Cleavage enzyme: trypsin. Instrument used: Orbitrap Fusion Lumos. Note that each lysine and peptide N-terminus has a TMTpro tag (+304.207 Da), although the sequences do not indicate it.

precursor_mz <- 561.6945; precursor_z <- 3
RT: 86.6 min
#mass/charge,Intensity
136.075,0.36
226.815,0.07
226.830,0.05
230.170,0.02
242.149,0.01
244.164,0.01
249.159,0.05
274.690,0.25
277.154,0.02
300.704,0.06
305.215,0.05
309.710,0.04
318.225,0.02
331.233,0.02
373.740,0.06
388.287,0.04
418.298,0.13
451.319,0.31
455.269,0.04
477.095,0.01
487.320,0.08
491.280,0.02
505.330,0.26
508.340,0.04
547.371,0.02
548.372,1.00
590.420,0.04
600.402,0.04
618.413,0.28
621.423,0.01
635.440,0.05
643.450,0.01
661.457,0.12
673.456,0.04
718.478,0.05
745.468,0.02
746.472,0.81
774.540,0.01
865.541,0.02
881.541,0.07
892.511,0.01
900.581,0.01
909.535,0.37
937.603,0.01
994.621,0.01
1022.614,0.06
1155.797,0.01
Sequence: LSLQYILPK
Match probability: 99%
Theoretical neutral mass: 1682.0628 Da | Mass error: -0.7 ppm | Explained intensity: 87% | Bonds covered: 8 of 8 | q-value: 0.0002 | Precursor neutral mass: 1682.062 Da | Residues the ladder does not order: none
Ion assignments: y(2) at 548.372, b(4) at 746.472, b(5) at 909.535, Imm-Y at 136.075, y(1) at 451.319, b(3) at 618.413, b(2) at 505.330, y(2)^2 at 274.690, b(1) at 418.298, y(3) at 661.457, b(2)-H2O at 487.320, a(5) at 881.541, b(6) at 1022.614, internal-YI-CO at 249.159, whole tag at 305.215, a(4) at 718.478, b(3)-H2O at 600.402, a(3) at 590.420, internal-YI at 277.154, y(3)^2 at 331.233, y(4) at 774.540, y(5) at 937.603, y(3)-H2O at 643.450, b(5)-NH3 at 892.511, a(6) at 994.621, internal-LQ at 242.149